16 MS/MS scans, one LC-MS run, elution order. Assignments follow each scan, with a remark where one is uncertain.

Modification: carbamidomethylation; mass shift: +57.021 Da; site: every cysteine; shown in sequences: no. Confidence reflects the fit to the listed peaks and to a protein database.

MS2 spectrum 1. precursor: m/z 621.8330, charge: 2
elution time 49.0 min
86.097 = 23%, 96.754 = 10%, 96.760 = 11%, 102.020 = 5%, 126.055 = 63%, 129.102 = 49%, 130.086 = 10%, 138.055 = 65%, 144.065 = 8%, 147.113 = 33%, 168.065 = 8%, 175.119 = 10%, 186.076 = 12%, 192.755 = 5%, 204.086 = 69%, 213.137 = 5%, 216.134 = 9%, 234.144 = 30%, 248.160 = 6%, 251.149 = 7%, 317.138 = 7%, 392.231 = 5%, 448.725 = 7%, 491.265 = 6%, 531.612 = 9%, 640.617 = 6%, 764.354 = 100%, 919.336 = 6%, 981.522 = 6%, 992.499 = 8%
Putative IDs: not identified

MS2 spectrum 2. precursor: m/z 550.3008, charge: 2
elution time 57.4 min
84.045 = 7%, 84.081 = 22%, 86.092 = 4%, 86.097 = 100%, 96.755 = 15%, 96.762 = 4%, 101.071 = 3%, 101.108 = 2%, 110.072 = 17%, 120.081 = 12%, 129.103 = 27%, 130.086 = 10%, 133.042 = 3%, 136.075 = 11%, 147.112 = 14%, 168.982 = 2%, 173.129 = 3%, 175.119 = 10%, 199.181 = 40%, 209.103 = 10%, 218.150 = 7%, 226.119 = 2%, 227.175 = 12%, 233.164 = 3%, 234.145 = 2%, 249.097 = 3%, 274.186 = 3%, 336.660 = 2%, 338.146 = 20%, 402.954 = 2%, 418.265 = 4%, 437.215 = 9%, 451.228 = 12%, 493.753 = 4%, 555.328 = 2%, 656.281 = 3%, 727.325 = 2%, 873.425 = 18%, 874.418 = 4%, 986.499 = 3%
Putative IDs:
1) ILGTCHSLAK [high]
Precursor mass error: +1.3 ppm
From protein: Cation-transporting ATPase (TRIADDRAFT_20897, B3RP74)
Residues the ladder does not order: G3-C5, S7-L8
Interpreted peaks: K-NH3 immonium 84.081, L/I immonium 86.097, K immonium 101.108, H immonium 110.072, y1-H2O 129.103, y1-NH3 130.086, C(cam) immonium 133.042, y1 147.112, a2 199.181, y2 218.150, b2 227.175, y4 418.265, y8++ 437.215, y9++ 493.753, y5 555.328, y8 873.425, y9 986.499

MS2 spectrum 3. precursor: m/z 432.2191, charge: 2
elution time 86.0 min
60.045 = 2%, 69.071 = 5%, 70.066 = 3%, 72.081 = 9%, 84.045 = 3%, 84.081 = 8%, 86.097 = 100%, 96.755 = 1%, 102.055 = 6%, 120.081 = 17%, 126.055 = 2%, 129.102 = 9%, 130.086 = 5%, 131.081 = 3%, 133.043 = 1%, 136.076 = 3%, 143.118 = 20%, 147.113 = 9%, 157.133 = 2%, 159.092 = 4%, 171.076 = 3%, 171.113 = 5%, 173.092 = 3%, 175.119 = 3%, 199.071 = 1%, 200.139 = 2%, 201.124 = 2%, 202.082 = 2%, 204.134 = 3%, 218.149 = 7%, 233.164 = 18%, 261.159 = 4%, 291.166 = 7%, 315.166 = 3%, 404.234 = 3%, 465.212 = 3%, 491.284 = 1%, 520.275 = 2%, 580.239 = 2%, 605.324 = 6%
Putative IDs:
1) GLLDSACK [moderate]
Interpreted peaks: S immonium 60.045, K-NH3 immonium 84.081, L/I immonium 86.097, y1-H2O 129.102, y1-NH3 130.086, C(cam) immonium 133.043, a2 143.118, y1 147.113, b2 171.113, y4 465.212, y5 580.239

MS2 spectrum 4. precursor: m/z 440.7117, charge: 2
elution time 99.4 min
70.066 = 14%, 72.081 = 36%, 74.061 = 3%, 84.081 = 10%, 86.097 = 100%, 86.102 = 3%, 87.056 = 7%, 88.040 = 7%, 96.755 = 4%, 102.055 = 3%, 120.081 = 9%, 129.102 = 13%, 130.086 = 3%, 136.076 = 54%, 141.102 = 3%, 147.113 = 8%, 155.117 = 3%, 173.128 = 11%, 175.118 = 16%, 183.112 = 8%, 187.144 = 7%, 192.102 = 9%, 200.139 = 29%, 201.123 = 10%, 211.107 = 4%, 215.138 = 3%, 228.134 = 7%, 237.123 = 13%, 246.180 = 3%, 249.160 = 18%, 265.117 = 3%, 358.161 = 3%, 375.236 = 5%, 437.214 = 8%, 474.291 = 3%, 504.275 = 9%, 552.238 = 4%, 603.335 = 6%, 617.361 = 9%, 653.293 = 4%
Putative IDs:
1) NLTDFDR [low]
Interpreted peaks: T immonium 74.061, L/I immonium 86.097, a1 87.056, D immonium 88.040, F immonium 120.081, y1 175.118, a2 200.139, b2-NH3 211.107, b2 228.134, y3 437.214, y4 552.238, y5 653.293

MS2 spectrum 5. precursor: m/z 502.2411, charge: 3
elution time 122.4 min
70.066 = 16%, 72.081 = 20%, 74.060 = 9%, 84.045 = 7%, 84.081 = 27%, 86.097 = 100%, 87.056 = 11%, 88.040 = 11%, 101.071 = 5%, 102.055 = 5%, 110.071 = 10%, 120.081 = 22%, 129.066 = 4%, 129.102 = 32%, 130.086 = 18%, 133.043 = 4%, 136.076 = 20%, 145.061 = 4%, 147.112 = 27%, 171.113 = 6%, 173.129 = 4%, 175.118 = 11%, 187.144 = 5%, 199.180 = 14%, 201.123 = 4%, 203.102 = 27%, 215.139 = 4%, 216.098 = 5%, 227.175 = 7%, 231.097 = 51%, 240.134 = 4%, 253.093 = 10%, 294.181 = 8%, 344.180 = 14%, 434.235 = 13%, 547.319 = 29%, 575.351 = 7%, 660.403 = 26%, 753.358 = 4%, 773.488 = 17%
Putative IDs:
1) DHEKEICDAIFK [moderate]
Interpreted peaks: y1++ 74.060, E-H2O immonium 84.045, K-NH3 immonium 84.081, L/I immonium 86.097, a1 88.040, E immonium 102.055, H immonium 110.071, F immonium 120.081, y1-H2O 129.102, y1-NH3 130.086, C(cam) immonium 133.043, y1 147.112, b2 253.093, y2 294.181, y6 753.358
Probably co-isolated: TEIIISATR [z=2] - y1 175.118, b2 231.097, b3 344.180, y4 434.235, y5 547.319, y6 660.403, y7 773.488

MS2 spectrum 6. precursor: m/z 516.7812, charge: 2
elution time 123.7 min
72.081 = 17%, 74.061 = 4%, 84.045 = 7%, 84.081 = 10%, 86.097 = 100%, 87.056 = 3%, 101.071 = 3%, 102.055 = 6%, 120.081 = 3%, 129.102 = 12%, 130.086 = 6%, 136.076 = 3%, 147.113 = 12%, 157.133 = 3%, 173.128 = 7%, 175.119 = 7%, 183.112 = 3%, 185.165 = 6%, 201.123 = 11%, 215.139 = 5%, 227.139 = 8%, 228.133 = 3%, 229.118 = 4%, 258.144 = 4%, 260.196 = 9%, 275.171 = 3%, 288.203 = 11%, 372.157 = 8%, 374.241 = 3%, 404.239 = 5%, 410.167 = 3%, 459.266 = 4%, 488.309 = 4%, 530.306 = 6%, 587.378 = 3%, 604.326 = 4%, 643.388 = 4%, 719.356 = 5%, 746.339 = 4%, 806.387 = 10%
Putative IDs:
1) ETNTVLDLK [moderate]
Interpreted peaks: V immonium 72.081, T immonium 74.061, E-H2O immonium 84.045, K-NH3 immonium 84.081, L/I immonium 86.097, N immonium 87.056, a1 102.055, y1-H2O 129.102, y1-NH3 130.086, y1 147.113, internal-TV-CO 173.128, internal-TV-H2O 183.112, internal-TV 201.123, internal-LD 229.118, y2 260.196, y4 488.309, y5 587.378

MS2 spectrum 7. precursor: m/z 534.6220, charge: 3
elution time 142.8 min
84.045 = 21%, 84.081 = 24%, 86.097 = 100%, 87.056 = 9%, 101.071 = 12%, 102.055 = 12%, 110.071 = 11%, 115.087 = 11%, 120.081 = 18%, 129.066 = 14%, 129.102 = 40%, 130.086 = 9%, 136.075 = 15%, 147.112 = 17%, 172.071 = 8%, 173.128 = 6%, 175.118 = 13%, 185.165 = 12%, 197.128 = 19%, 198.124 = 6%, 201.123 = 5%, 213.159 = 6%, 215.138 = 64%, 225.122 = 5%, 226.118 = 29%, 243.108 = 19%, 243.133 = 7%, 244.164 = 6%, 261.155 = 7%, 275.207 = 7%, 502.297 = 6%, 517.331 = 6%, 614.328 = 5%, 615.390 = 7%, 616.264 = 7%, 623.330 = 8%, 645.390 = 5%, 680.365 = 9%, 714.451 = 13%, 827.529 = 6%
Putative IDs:
1) EIPQFENVQEIKK [high]
Precursor mass error: -1.2 ppm
From protein: Alpha-1,4 glucan phosphorylase (TRIADDRAFT_30133, B3S6D1)
Residues the ladder does not order: E1-I2, P3-V8, E10-I11
Interpreted peaks: E-H2O immonium 84.045, K-NH3 immonium 84.081, L/I immonium 86.097, N immonium 87.056, Q immonium 101.071, a1 102.055, F immonium 120.081, y1-H2O 129.102, y1-NH3 130.086, y1 147.112, internal-PQ-CO 198.124, a2 215.138, b2-H2O 225.122, internal-PQ 226.118, b2 243.133, y2 275.207, y4 517.331, y10-NH3++ 623.330, y5 645.390, y11++ 680.365
Probably co-isolated: NGAIVLLQGGK [z=2] - b2 172.071, b3 243.108, y3 261.155, y5 502.297, y7 714.451, y8 827.529

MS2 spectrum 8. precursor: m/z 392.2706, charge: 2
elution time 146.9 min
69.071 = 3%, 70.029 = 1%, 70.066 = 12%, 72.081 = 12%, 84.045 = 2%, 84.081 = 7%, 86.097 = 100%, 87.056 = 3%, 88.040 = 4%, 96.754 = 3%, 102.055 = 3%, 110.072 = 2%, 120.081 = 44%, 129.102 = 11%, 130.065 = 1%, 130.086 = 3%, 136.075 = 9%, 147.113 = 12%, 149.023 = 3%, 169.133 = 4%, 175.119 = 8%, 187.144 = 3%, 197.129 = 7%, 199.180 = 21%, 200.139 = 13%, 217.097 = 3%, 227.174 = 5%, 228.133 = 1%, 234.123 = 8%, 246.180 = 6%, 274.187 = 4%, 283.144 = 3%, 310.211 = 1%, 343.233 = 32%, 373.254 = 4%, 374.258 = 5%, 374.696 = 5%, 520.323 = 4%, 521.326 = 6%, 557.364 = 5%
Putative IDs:
1) ILTIPVK [very low]
Interpreted peaks: P immonium 70.066, V immonium 72.081, K-NH3 immonium 84.081, L/I immonium 86.097, y1-H2O 129.102, y1-NH3 130.086, y1 147.113, internal-PV-CO 169.133, internal-PV 197.129, a2 199.180, b2 227.174, y2 246.180, b3-H2O 310.211, y3 343.233, y5 557.364

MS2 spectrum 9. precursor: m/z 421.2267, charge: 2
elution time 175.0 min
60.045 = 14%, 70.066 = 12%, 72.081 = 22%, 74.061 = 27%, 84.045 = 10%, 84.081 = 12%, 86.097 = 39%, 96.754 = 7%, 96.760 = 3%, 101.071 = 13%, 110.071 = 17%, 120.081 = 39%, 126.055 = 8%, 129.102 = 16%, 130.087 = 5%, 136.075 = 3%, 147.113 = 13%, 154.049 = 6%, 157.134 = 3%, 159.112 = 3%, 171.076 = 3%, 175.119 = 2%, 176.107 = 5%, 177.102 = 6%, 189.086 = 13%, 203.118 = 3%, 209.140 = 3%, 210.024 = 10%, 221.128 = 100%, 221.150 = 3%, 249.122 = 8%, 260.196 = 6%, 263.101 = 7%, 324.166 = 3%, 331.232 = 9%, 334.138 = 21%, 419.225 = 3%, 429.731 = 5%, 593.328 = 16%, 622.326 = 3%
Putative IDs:
1) TFFDAIK [low]
Interpreted peaks: a1 74.061, K-NH3 immonium 84.081, L/I immonium 86.097, F immonium 120.081, y1-H2O 129.102, y1-NH3 130.087, y1 147.113, a2 221.128, b2 249.122, y2 260.196, internal-FD 263.101, y3 331.232, internal-FDA 334.138, y5 593.328

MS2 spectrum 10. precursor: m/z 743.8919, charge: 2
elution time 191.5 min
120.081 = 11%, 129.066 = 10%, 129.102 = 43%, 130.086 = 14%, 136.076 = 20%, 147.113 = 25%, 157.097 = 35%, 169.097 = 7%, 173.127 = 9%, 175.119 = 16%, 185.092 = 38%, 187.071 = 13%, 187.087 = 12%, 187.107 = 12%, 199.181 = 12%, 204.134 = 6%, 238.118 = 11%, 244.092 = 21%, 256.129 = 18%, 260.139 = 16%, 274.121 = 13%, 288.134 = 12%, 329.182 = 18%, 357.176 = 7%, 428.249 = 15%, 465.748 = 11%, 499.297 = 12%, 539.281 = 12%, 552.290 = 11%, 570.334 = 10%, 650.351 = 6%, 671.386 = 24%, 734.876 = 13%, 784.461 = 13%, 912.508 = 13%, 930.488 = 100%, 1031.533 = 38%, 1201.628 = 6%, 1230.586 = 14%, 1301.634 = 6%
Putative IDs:
1) VGEGLTPSEELSLR [high]
Precursor mass error: +1.2 ppm
From protein: RRM domain-containing protein (TRIADDRAFT_54022, B3RQW5)
Residues the ladder does not order: V1-G2, E3-L5, P7-L13
Interpreted peaks: a2 129.102, b2 157.097, y1 175.119, internal-GEG 244.092, internal-GEGL 357.176, y8++ 465.748, b6-H2O 539.281, y8 930.488, y9 1031.533

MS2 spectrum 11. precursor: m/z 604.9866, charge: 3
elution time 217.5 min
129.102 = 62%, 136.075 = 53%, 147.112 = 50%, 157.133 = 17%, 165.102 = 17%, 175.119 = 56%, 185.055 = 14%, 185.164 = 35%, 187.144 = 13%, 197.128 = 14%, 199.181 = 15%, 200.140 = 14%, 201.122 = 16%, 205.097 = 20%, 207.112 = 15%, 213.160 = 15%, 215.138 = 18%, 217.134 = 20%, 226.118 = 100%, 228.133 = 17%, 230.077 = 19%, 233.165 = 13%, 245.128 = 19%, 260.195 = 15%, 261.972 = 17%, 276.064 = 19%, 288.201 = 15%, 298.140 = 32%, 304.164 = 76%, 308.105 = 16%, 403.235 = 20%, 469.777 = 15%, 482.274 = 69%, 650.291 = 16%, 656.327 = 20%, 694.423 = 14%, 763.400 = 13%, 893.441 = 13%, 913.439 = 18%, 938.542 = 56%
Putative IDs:
1) FCGSVVPQPFLVPTHK [high]
Precursor mass error: -0.7 ppm
From protein: Cubilin (TRIADDRAFT_53561, B3RPJ1)
Residues the ladder does not order: F1-C2, G3-V6, P7-Q8, P9-F10, L11-V12, P13-H15
Interpreted peaks: y1-H2O 129.102, y1 147.112, b2 308.105, y8++ 469.777, y4 482.274, b6 650.291, y6 694.423, y8 938.542

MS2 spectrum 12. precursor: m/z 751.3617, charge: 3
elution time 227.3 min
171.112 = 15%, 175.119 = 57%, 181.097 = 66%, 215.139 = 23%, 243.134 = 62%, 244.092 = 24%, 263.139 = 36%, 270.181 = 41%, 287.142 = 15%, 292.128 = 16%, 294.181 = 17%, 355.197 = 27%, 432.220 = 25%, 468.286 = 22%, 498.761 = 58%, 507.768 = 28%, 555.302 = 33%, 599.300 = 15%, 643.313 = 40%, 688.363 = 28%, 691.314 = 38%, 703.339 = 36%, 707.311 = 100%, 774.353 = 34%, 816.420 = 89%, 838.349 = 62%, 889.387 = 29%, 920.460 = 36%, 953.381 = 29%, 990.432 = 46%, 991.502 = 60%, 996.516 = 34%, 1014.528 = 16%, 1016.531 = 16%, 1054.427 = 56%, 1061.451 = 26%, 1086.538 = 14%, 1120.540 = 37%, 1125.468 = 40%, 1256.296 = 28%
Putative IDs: no peptide assigned

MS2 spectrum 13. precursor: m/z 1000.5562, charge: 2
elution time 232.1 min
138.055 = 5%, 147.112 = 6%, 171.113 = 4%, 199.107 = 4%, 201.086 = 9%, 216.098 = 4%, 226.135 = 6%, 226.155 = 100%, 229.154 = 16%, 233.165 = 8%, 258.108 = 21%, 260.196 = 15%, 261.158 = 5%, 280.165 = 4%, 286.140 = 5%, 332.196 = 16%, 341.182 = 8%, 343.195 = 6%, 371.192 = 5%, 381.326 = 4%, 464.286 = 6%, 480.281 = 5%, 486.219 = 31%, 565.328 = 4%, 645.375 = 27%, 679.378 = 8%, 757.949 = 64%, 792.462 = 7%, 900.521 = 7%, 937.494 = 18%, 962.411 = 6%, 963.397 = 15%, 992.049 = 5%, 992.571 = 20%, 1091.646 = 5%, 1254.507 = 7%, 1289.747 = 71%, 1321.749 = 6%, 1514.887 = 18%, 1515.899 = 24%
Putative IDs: no confident match

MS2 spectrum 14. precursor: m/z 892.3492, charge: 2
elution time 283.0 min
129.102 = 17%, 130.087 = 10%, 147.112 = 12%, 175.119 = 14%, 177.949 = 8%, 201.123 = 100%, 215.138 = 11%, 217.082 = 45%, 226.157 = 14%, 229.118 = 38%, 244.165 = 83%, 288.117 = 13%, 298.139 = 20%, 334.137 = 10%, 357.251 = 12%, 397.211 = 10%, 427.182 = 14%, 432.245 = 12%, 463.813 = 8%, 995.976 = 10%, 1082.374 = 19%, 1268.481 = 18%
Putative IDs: none found

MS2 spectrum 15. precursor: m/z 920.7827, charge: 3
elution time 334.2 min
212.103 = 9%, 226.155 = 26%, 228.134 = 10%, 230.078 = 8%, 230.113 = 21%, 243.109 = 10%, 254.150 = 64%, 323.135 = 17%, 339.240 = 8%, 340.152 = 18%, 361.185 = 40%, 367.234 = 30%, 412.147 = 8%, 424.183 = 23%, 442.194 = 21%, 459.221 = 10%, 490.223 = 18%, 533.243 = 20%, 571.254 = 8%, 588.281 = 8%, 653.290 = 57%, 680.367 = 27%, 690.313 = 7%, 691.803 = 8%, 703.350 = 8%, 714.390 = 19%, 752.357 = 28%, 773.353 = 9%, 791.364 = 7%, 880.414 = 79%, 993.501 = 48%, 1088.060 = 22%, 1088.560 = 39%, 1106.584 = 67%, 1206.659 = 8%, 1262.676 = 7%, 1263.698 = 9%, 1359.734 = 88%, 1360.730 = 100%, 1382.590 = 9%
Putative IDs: none found

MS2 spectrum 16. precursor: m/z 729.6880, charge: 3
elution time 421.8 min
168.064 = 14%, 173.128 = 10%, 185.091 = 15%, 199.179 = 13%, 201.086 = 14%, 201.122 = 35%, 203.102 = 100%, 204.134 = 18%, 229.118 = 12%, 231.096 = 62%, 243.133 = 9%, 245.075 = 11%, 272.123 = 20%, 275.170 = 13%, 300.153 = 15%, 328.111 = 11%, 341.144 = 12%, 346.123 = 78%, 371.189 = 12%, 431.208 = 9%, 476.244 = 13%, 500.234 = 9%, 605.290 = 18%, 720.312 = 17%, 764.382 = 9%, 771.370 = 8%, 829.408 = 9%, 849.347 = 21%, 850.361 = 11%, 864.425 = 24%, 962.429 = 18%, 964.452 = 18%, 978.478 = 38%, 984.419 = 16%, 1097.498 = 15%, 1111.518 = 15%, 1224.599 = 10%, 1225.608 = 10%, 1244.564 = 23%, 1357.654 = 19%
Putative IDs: not identified

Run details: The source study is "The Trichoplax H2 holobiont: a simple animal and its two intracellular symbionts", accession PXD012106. Source species: Trichoplax sp. H2. The proteins underwent trypsin digestion. For these measurements the instrument was Q Exactive and fragmentation was done by HCD.